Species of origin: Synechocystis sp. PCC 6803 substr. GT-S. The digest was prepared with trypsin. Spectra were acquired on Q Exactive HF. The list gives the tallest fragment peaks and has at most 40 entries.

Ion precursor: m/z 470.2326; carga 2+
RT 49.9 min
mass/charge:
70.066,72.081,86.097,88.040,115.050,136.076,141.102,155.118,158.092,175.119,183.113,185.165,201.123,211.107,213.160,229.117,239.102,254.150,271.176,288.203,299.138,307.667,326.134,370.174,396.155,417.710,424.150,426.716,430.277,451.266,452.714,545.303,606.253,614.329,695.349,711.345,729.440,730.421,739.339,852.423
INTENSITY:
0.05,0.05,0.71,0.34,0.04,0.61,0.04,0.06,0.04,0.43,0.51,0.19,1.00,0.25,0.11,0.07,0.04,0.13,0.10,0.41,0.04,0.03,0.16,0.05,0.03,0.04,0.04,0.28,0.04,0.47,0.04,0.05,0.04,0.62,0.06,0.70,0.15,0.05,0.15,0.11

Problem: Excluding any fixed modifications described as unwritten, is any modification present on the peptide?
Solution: Yes. On the peptide: dehydration on D3.

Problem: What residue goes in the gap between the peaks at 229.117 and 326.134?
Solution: The spacing comes out at 97.017. That corresponds to aspartate (D) with dehydration, residue mass 97.016.

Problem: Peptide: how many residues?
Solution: It contains 7 residues.

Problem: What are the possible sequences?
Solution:
1) DLD[-18.0106]YYLR (confidence 0.90)

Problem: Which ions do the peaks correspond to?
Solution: y1 (175.119); y2 (288.203); y3 (451.266); y4 (614.329); y4++ (307.667); y5 (711.345); b2 (229.117); b3 (326.134); y1-NH3 (158.092); y2-NH3 (271.176); b2-H2O (211.107); a1 (88.040); a2 (201.123); internal-D[-18.0106]YY (424.150); L/I immonium (86.097); Y immonium (136.076)

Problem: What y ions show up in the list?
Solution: y1, y2, y3, y4 and y5.

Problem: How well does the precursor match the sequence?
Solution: Since the calculated m/z is 470.2322, the error works out to +0.9 ppm.

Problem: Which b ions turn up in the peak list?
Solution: b2 and b3.

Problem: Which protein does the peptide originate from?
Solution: Allophycocyanin beta chain (apcB, Q01952), residues 84 to 90.